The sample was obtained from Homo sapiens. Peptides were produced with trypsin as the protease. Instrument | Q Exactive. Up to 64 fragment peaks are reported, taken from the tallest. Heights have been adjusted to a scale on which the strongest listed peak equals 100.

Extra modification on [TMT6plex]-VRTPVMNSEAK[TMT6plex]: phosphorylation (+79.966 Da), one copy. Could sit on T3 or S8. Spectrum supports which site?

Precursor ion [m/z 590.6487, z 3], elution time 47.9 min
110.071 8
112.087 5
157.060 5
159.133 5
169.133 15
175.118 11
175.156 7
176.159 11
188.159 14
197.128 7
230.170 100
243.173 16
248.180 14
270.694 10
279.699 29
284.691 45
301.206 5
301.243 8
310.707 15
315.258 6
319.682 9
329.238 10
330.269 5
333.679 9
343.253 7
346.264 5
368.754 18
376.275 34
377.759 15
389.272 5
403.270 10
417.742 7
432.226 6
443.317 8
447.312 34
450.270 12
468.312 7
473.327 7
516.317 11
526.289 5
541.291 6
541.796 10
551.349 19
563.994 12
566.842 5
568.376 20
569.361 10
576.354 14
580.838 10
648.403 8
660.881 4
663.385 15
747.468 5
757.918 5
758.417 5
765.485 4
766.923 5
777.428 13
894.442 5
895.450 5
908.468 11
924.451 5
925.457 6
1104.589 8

With the modification on T3 there is a fit to y4 at 663.385, y5 at 777.428 and y6 at 908.468; with it on S8 there is not. The modified residue is T3: [TMT6plex]-VRT[Phospho]PVMNSEAK[TMT6plex].

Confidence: secure, 99%
Identified fragments: R-NH3 immonium 112.09; whole tag 230.17; b2++ 243.17; b3-H3PO4++ 284.69; a1 301.24; b1 329.24; b3++ 333.68; y1 376.28; y2 447.31; b2-NH3 468.31; b3-H3PO4 568.38; y3 576.35; y4 663.39; y5 777.43; y6 908.47; y8 1104.59